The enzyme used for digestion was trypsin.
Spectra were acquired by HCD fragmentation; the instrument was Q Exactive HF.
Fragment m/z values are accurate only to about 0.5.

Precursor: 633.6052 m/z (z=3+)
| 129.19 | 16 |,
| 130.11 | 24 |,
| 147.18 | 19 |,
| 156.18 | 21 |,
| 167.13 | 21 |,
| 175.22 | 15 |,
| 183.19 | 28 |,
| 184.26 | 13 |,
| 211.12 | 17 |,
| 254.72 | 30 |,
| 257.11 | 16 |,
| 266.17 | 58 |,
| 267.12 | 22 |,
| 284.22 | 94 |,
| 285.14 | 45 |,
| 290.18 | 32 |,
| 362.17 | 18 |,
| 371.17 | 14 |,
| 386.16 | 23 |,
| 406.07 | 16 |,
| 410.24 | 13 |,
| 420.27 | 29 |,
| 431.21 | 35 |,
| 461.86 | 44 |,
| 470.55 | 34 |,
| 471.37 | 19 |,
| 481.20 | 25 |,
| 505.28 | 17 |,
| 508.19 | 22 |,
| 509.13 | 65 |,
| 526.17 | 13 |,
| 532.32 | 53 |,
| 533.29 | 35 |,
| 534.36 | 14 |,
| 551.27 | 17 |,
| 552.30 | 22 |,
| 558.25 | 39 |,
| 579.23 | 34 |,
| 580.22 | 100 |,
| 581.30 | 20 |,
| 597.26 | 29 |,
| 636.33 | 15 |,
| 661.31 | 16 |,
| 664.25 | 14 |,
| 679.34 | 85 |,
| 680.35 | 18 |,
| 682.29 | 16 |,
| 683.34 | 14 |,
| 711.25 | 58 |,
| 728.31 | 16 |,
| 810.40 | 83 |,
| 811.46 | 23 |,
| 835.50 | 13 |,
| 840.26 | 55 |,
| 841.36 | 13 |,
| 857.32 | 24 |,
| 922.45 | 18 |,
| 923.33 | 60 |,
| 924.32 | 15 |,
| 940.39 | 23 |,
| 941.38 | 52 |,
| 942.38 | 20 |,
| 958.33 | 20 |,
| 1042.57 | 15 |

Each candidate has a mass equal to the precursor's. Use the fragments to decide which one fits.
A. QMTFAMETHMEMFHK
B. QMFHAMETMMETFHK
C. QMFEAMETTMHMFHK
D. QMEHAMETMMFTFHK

Answer: D
Matched b and y ions stand at 6 for A, 8 for B, 5 for C and 16 for D.

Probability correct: 0.99
Annotation: 130.11 [y1-17]; 147.18 [y1]; 266.17 [y2-18]; 284.22 [y2]; 371.17 [b3-18]; 420.27 [b7-18^2]; 431.21 [y3]; 508.19 [b4-18]; 509.13 [b4-17]; 526.17 [b4]; 532.32 [y4]; 579.23 [b5-18]; 580.22 [b5-17]; 581.30 [b5-17 isotope]; 597.26 [b5]; 661.31 [y5-18]; 679.34 [y5]; 680.35 [y5 isotope]; 711.25 [b6-17]; 728.31 [b6]; 810.40 [y6]; 811.46 [y6 isotope]; 857.32 [b7]; 940.39 [b8-18]; 941.38 [y7]; 942.38 [y7 isotope]; 958.33 [b8]; 1042.57 [y8]